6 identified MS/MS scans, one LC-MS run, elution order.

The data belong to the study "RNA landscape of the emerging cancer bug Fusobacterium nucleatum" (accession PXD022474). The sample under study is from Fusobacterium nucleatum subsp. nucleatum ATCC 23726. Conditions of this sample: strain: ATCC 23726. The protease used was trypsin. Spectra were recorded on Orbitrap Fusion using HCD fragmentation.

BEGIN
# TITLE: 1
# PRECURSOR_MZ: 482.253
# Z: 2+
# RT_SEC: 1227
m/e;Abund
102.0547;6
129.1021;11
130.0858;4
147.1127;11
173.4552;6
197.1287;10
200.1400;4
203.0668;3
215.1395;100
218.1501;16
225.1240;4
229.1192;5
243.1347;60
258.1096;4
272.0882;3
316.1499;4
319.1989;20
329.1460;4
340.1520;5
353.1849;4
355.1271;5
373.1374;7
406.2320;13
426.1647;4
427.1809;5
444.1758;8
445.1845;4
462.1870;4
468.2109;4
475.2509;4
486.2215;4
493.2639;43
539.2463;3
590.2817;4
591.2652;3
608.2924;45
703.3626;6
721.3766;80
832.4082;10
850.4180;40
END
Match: IEIDSSTAK
Assignment confidence: almost certain, 99%
Modifications: none
Cleavages seen: 8 of 8
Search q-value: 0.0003
Source protein: UDP-N-acetylglucosamine 1-carboxyvinyltransferase (murA, Q8RIQ1)
Protein's organism: Fusobacterium nucleatum
Measured neutral mass: 962.491 Da
Residues the ladder does not order: none
Ions assigned: 102.0547 -> E immonium, 129.1021 -> y1-H2O, 130.0858 -> y1-NH3, 147.1127 -> y1, 200.1400 -> y2-H2O, 203.0668 -> internal DS, 215.1395 -> a2, 218.1501 -> y2, 225.1240 -> b2-H2O, 229.1192 -> internal ID, 243.1347 -> b2, 316.1499 -> internal IDS, 319.1989 -> y3, 406.2320 -> y4, 475.2509 -> y5-H2O, 493.2639 -> y5, 590.2817 -> y6-H2O, 591.2652 -> y6-NH3, 608.2924 -> y6, 703.3626 -> y7-H2O, 721.3766 -> y7, 832.4082 -> y8-H2O, 850.4180 -> y8

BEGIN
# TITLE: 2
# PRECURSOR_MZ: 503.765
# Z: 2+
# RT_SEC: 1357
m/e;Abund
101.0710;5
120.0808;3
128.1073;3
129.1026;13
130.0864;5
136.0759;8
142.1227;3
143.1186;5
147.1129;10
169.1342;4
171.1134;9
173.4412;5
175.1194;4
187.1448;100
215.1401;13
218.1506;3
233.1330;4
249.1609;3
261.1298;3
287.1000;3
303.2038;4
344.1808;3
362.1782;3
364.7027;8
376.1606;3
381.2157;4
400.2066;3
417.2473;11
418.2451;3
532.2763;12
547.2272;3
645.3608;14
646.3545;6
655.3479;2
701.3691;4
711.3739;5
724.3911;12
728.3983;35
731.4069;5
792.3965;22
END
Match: TIM(+15.99)IDNGVK
Assignment confidence: almost certain, 99%
Modifications: oxidation on M3
Cleavages seen: 6 of 8
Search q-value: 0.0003
Source protein: Met-10+ like-protein (HMPREF0397_0168, D5RAD3)
Protein's organism: Fusobacterium nucleatum
Measured neutral mass: 1005.515 Da
Residues the ladder does not order: T1-I2, G7-V8
Ions assigned: 129.1026 -> y1-H2O, 130.0864 -> y1-NH3, 147.1129 -> y1, 187.1448 -> a2, 215.1401 -> b2, 233.1330 -> internal IM(+15.99)-CO, 261.1298 -> internal IM(+15.99), 287.1000 -> internal DNG, 303.2038 -> y3, 362.1782 -> b3, 417.2473 -> y4, 532.2763 -> y5, 645.3608 -> y6, 728.3983 -> y7-CH4SO, 792.3965 -> y7

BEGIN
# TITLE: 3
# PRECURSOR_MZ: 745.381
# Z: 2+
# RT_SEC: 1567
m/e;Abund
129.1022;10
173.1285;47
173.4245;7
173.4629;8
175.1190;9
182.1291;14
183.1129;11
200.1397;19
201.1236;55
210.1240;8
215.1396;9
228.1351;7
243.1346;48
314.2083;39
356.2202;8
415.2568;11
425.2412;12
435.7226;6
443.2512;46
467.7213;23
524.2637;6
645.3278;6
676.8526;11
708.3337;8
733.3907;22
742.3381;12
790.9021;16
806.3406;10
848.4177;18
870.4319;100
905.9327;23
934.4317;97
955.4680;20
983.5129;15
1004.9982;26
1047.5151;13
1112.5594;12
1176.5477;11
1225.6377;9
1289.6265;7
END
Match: SILEIPEEEM(+15.99)RK
Assignment confidence: highly likely, 90%
Modifications: oxidation on M10
Cleavages seen: 5 of 11
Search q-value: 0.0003
Source protein: ABC transporter, ATP-binding protein (oppD2, D5RBV0)
Protein's organism: Fusobacterium nucleatum
Measured neutral mass: 1488.747 Da
Residues the ladder does not order: S1-I2, P6-E7, E8-K12
Ions assigned: 129.1022 -> y1-H2O, 173.1285 -> a2, 183.1129 -> b2-H2O, 201.1236 -> b2, 215.1396 -> internal LE-CO, 243.1346 -> internal LE, 314.2083 -> b3, 356.2202 -> internal ILE, 415.2568 -> a4, 425.2412 -> b4-H2O, 435.7226 -> y7-CH4SO^2, 443.2512 -> b4, 467.7213 -> y7^2, 524.2637 -> y8^2, 645.3278 -> y10^2, 708.3337 -> y5, 870.4319 -> y7-CH4SO, 934.4317 -> y7, 983.5129 -> y8-CH4SO, 1047.5151 -> y8, 1112.5594 -> y9-CH4SO, 1176.5477 -> y9, 1225.6377 -> y10-CH4SO, 1289.6265 -> y10

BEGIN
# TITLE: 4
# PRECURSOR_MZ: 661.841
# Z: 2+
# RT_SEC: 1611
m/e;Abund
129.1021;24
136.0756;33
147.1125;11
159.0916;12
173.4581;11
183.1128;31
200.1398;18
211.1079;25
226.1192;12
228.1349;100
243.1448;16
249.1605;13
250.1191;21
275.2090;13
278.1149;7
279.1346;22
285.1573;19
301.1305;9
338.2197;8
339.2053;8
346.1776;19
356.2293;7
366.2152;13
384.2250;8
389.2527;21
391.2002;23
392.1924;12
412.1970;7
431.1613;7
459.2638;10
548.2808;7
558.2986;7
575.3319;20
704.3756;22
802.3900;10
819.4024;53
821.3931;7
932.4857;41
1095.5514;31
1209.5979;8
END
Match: LNYLDEWNKK
Assignment confidence: almost certain, 99%
Modifications: none
Cleavages seen: 9 of 9
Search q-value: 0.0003
Source protein: DegT/DnrJ/EryC1/StrS aminotransferase family protein (degT, D5RFH1)
Protein's organism: Fusobacterium nucleatum
Measured neutral mass: 1321.667 Da
Residues the ladder does not order: none
Ions assigned: 129.1021 -> y1-H2O, 136.0756 -> Y immonium, 147.1125 -> y1, 159.0916 -> W immonium, 200.1398 -> a2, 211.1079 -> b2-NH3, 228.1349 -> b2, 243.1448 -> internal NK, 250.1191 -> internal NY-CO, 275.2090 -> y2, 278.1149 -> internal NY, 301.1305 -> internal WN, 389.2527 -> y3, 391.2002 -> b3, 431.1613 -> internal DEW, 548.2808 -> y8^2, 575.3319 -> y4, 704.3756 -> y5, 819.4024 -> y6, 932.4857 -> y7, 1095.5514 -> y8, 1209.5979 -> y9

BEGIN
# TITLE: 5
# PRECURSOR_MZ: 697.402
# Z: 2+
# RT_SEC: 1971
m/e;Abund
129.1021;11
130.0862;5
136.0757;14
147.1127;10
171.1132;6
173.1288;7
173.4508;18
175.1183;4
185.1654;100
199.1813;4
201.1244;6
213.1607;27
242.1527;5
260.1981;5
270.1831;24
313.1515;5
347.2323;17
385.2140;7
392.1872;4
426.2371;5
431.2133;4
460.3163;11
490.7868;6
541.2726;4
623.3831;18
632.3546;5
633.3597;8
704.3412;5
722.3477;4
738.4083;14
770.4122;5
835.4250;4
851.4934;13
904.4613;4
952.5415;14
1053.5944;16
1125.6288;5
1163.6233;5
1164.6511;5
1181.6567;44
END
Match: VIGATTLDYLSLK
Assignment confidence: almost certain, 99%
Modifications: none
Cleavages seen: 11 of 12
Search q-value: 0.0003
Source protein: Amidophosphoribosyltransferase (purF, D5RA29)
Protein's organism: Fusobacterium nucleatum
Measured neutral mass: 1392.789 Da
Residues the ladder does not order: V1-I2
Ions assigned: 129.1021 -> y1-H2O, 130.0862 -> y1-NH3, 136.0757 -> Y immonium, 147.1127 -> y1, 171.1132 -> internal IG, 173.1288 -> internal LS-CO, 185.1654 -> a2, 201.1244 -> internal LS, 213.1607 -> b2, 242.1527 -> internal IGA, 260.1981 -> y2, 270.1831 -> b3, 347.2323 -> y3, 392.1872 -> internal LDY, 431.2133 -> internal TTLD, 460.3163 -> y4, 623.3831 -> y5, 738.4083 -> y6, 851.4934 -> y7, 952.5415 -> y8, 1053.5944 -> y9, 1163.6233 -> y11-H2O, 1181.6567 -> y11

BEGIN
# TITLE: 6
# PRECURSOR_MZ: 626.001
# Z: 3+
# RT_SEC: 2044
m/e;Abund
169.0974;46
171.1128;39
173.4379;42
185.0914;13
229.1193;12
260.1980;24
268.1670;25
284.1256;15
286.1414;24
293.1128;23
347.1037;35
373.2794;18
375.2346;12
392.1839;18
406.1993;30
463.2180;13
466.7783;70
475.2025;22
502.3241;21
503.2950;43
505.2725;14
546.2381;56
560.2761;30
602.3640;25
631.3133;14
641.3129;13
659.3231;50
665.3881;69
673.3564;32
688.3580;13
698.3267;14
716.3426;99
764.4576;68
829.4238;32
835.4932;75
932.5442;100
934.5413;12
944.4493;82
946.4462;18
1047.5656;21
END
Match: KAC(+57.02)DALGLDPAVYELLK
Assignment confidence: almost certain, 99%
Modifications: carbamidomethylation on C3
Cleavages seen: 12 of 16
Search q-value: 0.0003
Source protein: Glutamate dehydrogenase (gluD, D5RE87)
Protein's organism: Fusobacterium nucleatum
Measured neutral mass: 1874.981 Da
Residues the ladder does not order: K1-D4, L16-K17
Ions assigned: 169.0974 -> internal PA, 171.1128 -> internal LG, 229.1193 -> internal LD, 260.1980 -> y2, 268.1670 -> internal PAV, 284.1256 -> internal DPA, 286.1414 -> internal GLD, 293.1128 -> internal YE, 347.1037 -> internal AC(+57.02)D, 373.2794 -> y3, 392.1839 -> internal VYE, 406.1993 -> internal YEL, 463.2180 -> internal AVYE, 466.7783 -> y8^2, 475.2025 -> b4, 502.3241 -> y4, 546.2381 -> b5, 560.2761 -> internal PAVYE, 641.3129 -> b6-H2O, 659.3231 -> b6, 665.3881 -> y5, 673.3564 -> internal PAVYEL, 698.3267 -> b7-H2O, 716.3426 -> b7, 764.4576 -> y6, 829.4238 -> b8, 835.4932 -> y7, 932.5442 -> y8, 944.4493 -> b9, 1047.5656 -> y9